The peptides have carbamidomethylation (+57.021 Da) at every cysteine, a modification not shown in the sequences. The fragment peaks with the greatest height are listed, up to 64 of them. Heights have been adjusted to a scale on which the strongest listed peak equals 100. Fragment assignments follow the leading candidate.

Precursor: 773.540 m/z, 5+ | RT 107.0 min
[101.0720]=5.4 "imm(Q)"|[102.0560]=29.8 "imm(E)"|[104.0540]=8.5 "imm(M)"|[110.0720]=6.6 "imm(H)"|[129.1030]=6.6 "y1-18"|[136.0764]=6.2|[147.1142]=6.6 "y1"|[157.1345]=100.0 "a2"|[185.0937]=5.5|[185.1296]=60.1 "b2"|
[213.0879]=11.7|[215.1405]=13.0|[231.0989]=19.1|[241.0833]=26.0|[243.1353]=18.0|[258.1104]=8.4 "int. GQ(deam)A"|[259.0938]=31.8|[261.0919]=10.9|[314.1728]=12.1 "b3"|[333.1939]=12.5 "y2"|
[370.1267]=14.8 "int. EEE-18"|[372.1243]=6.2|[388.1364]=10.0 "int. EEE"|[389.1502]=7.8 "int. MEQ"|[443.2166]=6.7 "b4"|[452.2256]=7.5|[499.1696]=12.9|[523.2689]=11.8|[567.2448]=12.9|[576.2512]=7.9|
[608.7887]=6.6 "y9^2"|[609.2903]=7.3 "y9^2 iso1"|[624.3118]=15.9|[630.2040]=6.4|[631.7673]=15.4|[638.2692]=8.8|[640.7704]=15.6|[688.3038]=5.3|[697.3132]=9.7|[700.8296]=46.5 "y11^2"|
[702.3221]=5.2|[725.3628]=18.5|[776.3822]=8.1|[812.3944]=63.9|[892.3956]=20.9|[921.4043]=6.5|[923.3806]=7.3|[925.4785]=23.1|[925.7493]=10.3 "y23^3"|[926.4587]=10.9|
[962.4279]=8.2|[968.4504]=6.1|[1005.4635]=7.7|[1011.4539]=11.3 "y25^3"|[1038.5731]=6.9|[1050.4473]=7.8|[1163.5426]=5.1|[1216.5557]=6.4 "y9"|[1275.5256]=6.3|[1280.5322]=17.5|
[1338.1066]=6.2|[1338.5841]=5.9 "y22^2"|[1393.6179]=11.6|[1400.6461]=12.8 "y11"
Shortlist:
  ALEEEEMEQVGQ(deam)AEHLEEEHDPSPEEQDREWK 65%
  ALEEEEMEQ(deam)VGQAEHLEEEHDPSPEEQDREWK 20%
  ALEEEEMEQVGQAEHLEEEHDPSPEEQDREWK via the M+1 peak 5%

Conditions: The sample was sourced from Homo sapiens. Recorded for this sample: strain: HMEC; material: cell line. Proteolysis: trypsin. How were the ions fragmented? By HCD.